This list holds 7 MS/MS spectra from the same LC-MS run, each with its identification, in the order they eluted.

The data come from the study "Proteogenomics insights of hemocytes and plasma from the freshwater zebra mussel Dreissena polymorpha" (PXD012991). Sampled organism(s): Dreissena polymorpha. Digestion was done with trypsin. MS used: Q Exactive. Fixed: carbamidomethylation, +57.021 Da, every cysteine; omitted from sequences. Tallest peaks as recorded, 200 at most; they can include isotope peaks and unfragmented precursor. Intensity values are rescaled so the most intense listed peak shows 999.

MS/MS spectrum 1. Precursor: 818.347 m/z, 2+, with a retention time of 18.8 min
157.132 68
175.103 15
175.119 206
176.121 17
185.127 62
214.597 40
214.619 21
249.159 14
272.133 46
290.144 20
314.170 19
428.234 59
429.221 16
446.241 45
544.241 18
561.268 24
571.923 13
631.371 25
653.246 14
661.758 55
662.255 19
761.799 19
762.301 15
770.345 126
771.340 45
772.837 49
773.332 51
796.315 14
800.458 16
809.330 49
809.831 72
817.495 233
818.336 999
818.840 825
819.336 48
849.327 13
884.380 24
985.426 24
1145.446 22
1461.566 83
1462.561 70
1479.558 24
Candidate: IAECCTNPEDRDR (0.99)
Bond coverage: 8 of 12
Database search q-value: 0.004
Order taken from the database: C4-N7, P8-E9
Fragment matches:
157.132 a2
175.119 y1
176.121 y1 13C
185.127 b2
272.133 y2-H2O
290.144 y2
314.170 b3
428.234 y3-H2O
429.221 y3-NH3
446.241 y3
544.241 y4-NH3
561.268 y4
653.246 y10-NH3^2
661.758 y10^2
662.255 y10^2 13C
761.799 y12^2
762.301 y12^2 13C
770.345 y6-NH3
809.330 parent-H2O^2
809.831 parent-NH3^2
818.336 parent^2
818.840 parent^2 13C
819.336 parent^2 13C2
849.327 b7
884.380 y7-NH3
985.426 y8-NH3
1145.446 y9-NH3
1461.566 b12
1462.561 b12 13C

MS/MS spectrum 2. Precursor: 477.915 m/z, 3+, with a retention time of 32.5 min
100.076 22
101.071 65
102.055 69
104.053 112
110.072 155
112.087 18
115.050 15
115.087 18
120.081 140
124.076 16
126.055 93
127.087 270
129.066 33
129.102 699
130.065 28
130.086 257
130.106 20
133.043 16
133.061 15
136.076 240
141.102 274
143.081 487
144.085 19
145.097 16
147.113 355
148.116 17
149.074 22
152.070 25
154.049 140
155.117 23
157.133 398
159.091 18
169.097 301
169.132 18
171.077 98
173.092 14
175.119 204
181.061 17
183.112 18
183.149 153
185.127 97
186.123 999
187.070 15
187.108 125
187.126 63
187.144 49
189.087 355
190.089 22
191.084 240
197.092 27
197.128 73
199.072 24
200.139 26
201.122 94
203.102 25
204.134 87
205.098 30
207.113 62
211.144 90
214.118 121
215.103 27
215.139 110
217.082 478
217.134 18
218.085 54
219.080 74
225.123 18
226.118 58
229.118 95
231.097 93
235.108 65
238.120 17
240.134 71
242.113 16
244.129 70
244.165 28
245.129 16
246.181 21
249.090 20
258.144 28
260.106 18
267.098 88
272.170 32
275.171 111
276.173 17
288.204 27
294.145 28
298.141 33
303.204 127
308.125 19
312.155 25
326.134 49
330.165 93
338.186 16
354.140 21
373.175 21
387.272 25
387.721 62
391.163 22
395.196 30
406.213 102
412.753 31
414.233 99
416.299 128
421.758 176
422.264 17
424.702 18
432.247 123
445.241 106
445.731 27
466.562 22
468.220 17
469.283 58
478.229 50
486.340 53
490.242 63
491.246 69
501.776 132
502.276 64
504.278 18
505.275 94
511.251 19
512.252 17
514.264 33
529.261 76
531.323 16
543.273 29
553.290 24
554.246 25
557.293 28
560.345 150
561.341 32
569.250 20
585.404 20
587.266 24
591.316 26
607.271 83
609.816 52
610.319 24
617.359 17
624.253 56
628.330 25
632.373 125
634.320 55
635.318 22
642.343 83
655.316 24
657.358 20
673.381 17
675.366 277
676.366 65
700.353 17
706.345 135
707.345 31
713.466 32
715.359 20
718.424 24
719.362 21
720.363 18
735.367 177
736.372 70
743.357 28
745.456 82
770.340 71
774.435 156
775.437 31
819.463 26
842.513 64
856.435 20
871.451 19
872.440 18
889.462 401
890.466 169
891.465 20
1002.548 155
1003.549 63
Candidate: NVSEIDVDKEGVK (0.99)
Bond coverage: 10 of 12
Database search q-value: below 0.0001
Order taken from the database: N1-V2, S3-E4
Fragment matches:
102.055 Imm-E
129.102 y1-H2O
130.086 y1-NH3
130.106 y1-H2O 13C
147.113 y1
148.116 y1 13C
186.123 a2
187.126 a2 13C
197.092 b2-NH3
214.118 b2
246.181 y2
303.204 y3
312.155 int SEI-H2O
330.165 int SEI
338.186 y6^2
373.175 int DKE
387.721 y7^2
414.233 y4-H2O
432.247 y4
445.241 y8^2
501.776 y9^2
502.276 y9^2 13C
543.273 b5
557.293 y10-H2O^2
560.345 y5
609.816 y11^2
610.319 y11^2 13C
634.320 b12-H2O^2
657.358 y6-H2O
675.366 y6
676.366 y6 13C
774.435 y7
775.437 y7 13C
871.451 y8-H2O
872.440 y8-NH3
889.462 y8
890.466 y8 13C
891.465 y8 13C2
1002.548 y9
1003.549 y9 13C

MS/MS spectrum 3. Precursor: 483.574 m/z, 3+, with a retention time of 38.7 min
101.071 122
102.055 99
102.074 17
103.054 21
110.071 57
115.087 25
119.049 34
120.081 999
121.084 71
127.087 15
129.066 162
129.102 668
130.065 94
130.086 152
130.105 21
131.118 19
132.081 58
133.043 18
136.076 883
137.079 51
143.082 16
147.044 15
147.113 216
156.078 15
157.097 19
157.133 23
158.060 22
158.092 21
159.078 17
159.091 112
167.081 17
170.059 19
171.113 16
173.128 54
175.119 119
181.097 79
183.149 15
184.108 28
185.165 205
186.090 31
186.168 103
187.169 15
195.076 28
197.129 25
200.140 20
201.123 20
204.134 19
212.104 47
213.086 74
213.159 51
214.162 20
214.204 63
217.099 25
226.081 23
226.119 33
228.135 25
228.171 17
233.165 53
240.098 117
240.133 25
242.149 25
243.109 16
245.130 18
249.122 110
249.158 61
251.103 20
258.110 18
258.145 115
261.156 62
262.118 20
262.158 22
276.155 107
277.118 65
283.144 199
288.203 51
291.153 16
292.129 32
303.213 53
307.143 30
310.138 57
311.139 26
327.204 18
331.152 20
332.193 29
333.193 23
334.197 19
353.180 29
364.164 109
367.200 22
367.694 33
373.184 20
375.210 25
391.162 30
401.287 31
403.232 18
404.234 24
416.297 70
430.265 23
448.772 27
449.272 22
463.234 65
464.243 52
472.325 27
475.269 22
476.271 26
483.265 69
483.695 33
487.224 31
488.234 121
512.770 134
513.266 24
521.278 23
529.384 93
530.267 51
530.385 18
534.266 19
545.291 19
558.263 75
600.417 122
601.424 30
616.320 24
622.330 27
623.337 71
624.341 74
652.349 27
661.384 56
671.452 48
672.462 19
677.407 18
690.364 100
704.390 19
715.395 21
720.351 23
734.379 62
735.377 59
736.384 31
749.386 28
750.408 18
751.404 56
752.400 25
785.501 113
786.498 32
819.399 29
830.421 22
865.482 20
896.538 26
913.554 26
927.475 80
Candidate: YFNPPDVKPDEK (0.99)
Bond coverage: 7 of 11
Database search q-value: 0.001
Order taken from the database: Y1-N3, V7-K8, P9-D10
Fragment matches:
102.055 Imm-E
120.081 Imm-F
121.084 Imm-F 13C
129.102 y1-H2O
130.065 y2-NH3^2
130.086 y1-NH3
130.105 y1-H2O 13C
136.076 Imm-Y
137.079 Imm-Y 13C
147.113 y1
258.145 y2-H2O
276.155 y2
283.144 a2
310.138 int PPD
311.139 int PPD 13C
464.243 y8^2
488.234 y4
512.770 y9^2
715.395 y6
830.421 y7
927.475 y8

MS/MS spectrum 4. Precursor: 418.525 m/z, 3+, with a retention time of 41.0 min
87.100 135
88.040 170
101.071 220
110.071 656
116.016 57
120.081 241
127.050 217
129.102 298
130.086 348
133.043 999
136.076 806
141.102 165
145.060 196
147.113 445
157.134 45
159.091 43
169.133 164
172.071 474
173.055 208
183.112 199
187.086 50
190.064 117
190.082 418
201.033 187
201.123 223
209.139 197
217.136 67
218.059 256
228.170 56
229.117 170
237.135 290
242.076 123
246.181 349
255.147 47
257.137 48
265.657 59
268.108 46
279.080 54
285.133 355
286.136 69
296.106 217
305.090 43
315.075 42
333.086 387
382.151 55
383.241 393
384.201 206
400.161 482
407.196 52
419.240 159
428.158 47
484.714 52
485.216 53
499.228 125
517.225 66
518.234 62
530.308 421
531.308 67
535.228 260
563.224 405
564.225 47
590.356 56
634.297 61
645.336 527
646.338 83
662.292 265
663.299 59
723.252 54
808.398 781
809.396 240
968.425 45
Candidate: IDGCYDFHVK (0.99)
Bond coverage: 8 of 9
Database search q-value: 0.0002
Order taken from the database: I1-D2
Fragment matches:
88.040 Imm-D
110.071 Imm-H
120.081 Imm-F
129.102 y1-H2O
130.086 y1-NH3
133.043 Imm-C(cam)
136.076 Imm-Y
147.113 y1
201.123 a2
228.170 y2-H2O
229.117 b2
246.181 y2
265.657 y4^2
333.086 int DGC
383.241 y3
384.201 int FHV
400.161 int DFH
428.158 b4-H2O
484.714 y7^2
485.216 y7^2 13C
499.228 int DFHV
530.308 y4
531.308 y4 13C
563.224 int YDFH
564.225 int YDFH 13C
645.336 y5
646.338 y5 13C
808.398 y6
809.396 y6 13C
968.425 y7

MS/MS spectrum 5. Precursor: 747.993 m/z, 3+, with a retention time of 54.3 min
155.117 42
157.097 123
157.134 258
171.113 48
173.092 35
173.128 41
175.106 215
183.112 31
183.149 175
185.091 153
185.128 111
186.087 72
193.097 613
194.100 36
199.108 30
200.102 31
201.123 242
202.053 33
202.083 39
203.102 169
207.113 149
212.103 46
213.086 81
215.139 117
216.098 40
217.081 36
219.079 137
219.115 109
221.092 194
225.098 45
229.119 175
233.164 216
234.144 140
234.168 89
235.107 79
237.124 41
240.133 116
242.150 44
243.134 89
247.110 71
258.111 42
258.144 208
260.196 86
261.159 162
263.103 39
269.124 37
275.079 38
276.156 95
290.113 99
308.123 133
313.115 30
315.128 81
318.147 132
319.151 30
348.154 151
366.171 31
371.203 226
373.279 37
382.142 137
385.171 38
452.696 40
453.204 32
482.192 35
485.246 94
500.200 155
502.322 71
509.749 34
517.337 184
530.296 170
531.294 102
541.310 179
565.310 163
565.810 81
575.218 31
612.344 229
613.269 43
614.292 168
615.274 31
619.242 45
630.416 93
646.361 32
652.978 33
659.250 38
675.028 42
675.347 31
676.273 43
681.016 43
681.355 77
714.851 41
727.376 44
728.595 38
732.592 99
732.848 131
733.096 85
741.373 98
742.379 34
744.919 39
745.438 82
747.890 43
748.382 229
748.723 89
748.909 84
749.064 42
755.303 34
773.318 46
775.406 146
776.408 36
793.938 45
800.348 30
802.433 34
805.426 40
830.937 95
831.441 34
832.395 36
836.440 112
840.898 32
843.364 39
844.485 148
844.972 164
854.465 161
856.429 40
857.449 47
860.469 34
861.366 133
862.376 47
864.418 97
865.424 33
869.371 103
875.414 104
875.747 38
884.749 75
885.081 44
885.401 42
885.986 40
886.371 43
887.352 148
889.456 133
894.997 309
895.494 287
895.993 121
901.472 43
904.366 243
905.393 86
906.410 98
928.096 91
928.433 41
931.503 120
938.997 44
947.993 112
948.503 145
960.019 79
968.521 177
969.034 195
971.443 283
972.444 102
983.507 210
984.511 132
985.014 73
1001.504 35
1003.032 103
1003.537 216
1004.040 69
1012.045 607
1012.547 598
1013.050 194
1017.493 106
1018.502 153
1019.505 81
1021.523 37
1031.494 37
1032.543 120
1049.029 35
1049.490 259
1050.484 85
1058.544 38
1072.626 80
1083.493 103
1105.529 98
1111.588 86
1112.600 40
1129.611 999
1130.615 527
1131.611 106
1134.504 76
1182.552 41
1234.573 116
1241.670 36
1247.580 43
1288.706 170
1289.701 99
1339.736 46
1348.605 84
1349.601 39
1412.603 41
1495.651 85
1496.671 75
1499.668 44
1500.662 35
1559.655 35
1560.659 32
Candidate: TTYAM(ox)VFDTM(ox)CNYAGLHSK (0.90)
Bond coverage: 10 of 18
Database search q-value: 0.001
Order taken from the database: Y3-V6, D8-M10, G15-L16, S18-K19
Fragment matches:
175.106 a2
185.091 b2-H2O
203.102 b2
234.144 y2
348.154 b3-H2O
371.203 y3
541.310 y5
612.344 y6
775.406 y7
776.408 y7 13C
889.456 y8
1049.490 y9
1412.603 y12
1495.651 y13-CH4SO
1559.655 y13
1560.659 y13 13C

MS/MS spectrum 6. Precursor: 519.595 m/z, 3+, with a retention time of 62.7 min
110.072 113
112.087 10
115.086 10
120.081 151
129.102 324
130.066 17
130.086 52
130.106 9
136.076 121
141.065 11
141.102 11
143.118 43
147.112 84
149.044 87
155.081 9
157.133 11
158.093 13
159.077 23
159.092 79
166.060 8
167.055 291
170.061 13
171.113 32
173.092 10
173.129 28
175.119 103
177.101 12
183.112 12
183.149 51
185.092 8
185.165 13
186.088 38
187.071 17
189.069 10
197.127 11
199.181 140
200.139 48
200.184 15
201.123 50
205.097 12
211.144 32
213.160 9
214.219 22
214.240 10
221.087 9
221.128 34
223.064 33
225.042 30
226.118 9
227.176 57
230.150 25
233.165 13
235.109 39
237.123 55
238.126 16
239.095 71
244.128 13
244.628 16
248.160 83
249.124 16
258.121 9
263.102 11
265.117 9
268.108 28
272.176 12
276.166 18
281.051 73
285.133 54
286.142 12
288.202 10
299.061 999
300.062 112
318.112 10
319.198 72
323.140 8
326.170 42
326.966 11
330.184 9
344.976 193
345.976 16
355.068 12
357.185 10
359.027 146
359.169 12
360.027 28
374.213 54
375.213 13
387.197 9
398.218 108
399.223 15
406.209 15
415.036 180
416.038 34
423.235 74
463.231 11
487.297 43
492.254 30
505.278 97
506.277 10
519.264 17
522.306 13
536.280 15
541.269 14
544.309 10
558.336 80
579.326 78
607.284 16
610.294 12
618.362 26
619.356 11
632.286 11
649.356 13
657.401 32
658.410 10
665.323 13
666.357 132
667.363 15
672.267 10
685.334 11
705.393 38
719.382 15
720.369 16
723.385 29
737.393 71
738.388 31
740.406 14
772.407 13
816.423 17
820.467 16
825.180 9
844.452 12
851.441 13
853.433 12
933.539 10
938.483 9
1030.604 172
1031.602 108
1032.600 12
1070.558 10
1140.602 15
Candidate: ANATEYGLASGVFTR (0.99)
Bond coverage: 9 of 14
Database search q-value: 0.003
Order taken from the database: A1-N2, A3-E5, Y6-L8
Fragment matches:
112.087 Imm-R-NH3
120.081 Imm-F
136.076 Imm-Y
158.093 a2
175.119 y1
186.088 b2
276.166 y2
406.209 y3-NH3
423.235 y3
505.278 y4-NH3
506.277 y4-NH3 13C
522.306 y4
579.326 y5
666.357 y6
667.363 y6 13C
719.382 y7-H2O
720.369 y7-NH3
737.393 y7
1070.558 y10
Further peaks fit a co-eluting peptide: IIVAKPLYVALAQR [z=3] - b2 227.176, y3 374.213, y4 487.297, y5 558.336, y6 657.401, y7 820.467, y9 1030.604

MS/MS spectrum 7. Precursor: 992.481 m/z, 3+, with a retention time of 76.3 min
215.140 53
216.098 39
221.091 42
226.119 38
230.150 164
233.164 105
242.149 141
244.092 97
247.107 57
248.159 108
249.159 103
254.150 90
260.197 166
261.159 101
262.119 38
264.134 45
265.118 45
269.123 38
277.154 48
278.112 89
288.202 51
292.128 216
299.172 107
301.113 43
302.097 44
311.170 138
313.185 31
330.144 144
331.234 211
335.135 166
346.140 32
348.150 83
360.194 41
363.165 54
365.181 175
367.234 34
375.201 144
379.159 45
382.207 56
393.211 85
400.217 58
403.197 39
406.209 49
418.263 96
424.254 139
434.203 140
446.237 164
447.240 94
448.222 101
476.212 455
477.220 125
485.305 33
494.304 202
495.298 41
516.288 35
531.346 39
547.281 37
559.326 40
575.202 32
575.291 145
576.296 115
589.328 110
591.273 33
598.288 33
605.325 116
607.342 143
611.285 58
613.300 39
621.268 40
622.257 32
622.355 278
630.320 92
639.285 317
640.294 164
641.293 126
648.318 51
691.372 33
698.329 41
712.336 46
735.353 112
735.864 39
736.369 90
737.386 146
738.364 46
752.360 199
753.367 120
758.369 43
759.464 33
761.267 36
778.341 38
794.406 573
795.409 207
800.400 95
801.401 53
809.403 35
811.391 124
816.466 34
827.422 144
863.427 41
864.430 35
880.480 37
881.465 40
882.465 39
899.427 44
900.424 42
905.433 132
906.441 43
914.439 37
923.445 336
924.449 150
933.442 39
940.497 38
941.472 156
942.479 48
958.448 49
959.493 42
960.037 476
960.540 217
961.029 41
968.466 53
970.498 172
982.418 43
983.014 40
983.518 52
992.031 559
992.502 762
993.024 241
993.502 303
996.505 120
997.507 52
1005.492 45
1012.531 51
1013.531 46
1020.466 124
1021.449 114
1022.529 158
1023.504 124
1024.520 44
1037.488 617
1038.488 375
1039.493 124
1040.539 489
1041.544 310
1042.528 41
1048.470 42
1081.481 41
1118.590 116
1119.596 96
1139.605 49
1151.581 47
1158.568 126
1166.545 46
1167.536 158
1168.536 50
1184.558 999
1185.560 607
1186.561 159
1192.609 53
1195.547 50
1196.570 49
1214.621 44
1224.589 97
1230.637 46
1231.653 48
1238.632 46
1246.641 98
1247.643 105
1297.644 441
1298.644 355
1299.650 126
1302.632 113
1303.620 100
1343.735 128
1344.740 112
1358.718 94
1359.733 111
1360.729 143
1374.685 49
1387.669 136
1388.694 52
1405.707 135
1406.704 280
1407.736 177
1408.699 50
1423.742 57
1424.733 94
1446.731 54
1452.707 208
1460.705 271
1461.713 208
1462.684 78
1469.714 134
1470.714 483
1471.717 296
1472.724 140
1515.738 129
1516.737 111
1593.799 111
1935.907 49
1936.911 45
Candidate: TKYTIGYNVPSYQYLFNEGDQYALK (0.90)
Bond coverage: 17 of 24
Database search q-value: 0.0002
Order taken from the database: T1-K2, T4-I5, G6-Y7, P10-Q13, L24-K25
Fragment matches:
215.140 int TI
216.098 int NE-CO
221.091 int GY
230.150 b2
233.164 int LF-CO
244.092 int NE
247.107 int YT-H2O
249.159 int YL-CO
260.197 y2
261.159 int LF
262.119 int FN
264.134 int YQ-CO
265.118 int YT
277.154 int YL
278.112 int YN
292.128 int YQ
301.113 int NEG
302.097 int EGD
311.170 int NVP
331.234 y3
335.135 int GYN
360.194 y6-H2O^2
363.165 int QYA
375.201 b3-H2O
379.159 int SYQ
393.211 b3
434.203 int GYNV
448.222 int IGYN
476.212 int PSYQ
477.220 int PSYQ 13C
494.304 y4
589.328 b5-H2O
605.325 y5-NH3
607.342 b5
622.355 y5
737.386 y6
752.360 int PSYQYL
753.367 int PSYQYL 13C
758.369 b13^2
794.406 y7
795.409 y7 13C
827.422 b7
905.433 y8-H2O
906.441 y8-H2O 13C
923.445 y8
924.449 y8 13C
941.472 b8
942.479 b8 13C
968.466 y16^2
1020.466 y9-NH3
1022.529 b9-H2O
1023.504 b9-NH3
1037.488 y9
1038.488 y9 13C
1039.493 y9 13C2
1040.539 b9
1041.544 b9 13C
1166.545 y10-H2O
1167.536 y10-NH3
1168.536 y10-NH3 13C
1184.558 y10
1185.560 y10 13C
1186.561 y10 13C2
1297.644 y11
1298.644 y11 13C
1299.650 y11 13C2
1460.705 y12
1461.713 y12 13C
1515.738 b13
1516.737 b13 13C
1935.907 y16
1936.911 y16 13C